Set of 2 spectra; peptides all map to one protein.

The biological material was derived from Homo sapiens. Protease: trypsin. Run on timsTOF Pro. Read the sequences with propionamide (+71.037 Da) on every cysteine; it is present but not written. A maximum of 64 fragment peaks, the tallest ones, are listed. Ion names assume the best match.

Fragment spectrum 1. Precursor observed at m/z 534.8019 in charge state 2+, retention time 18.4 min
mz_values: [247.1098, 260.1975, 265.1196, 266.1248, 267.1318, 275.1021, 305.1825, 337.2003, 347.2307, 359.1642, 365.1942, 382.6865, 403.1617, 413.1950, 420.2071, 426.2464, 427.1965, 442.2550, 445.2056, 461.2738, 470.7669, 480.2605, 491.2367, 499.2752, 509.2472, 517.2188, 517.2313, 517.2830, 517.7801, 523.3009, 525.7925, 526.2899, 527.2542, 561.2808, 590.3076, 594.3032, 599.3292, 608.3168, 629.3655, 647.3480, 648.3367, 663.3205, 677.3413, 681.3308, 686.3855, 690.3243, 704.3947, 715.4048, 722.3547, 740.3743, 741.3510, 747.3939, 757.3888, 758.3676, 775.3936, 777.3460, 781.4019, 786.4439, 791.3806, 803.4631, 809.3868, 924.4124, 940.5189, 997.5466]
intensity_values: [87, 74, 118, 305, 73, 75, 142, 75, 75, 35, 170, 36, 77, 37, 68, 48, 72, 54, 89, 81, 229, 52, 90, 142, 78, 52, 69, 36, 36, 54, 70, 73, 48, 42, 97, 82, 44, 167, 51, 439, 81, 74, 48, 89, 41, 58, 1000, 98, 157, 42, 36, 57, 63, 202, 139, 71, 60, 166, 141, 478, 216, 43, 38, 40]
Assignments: y2 260.1975, b3 266.1248, a4 337.2003, y3 347.2307, b4 365.1942, y4 461.2738, y9++ 470.7669, b6-H2O 491.2367, y10++ 499.2752, b6 509.2472, p-H2O++ 525.7925, p-H2O++ 13C 526.2899, b7-H2O 590.3076, b7 608.3168, y6-H2O 629.3655, y7-H2O 686.3855, y7 704.3947, b8 722.3547, y8-NH3 786.4439, b9-H2O 791.3806, y8 803.4631, b9 809.3868, y9 940.5189, y10 997.5466
Peptide call: AGHVGSVNSIK
Confidence: probable, 90%

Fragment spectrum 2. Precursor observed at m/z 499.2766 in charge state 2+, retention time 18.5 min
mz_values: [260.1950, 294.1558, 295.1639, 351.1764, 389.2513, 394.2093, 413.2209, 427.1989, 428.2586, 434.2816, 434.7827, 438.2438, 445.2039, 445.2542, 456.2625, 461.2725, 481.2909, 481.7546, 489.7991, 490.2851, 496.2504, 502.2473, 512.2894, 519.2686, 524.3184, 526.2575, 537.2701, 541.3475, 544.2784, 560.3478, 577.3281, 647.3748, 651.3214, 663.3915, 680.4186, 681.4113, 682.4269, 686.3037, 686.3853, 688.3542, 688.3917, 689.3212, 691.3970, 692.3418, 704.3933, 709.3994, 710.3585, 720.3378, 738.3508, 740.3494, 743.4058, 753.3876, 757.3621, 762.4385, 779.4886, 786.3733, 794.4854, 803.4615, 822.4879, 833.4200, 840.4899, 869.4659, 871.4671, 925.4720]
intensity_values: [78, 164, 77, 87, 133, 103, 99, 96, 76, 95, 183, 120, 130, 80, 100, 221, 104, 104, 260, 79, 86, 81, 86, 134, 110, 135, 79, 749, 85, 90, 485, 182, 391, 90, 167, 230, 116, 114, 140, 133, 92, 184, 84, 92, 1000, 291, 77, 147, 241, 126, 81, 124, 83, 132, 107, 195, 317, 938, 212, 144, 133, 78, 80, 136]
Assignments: y2 260.1950, b3 294.1558, b4 351.1764, y4 461.2725, b6-H2O 519.2686, b6 537.2701, y5 560.3478, y6 647.3748, b7 651.3214, y7-H2O 686.3853, y7 704.3933, a8 710.3585, b8-H2O 720.3378, b8 738.3508, y8 803.4615, b9-H2O 833.4200
Peptide call: GHVGSVNSIK
Confidence: secure, 99%

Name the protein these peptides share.
WD repeat-containing protein 37 (WDR37, Q9Y2I8).

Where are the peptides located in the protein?
AGHVGSVNSIK (196-206), GHVGSVNSIK (197-206).

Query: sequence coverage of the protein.
Out of 494 residues, 11; that is 2%.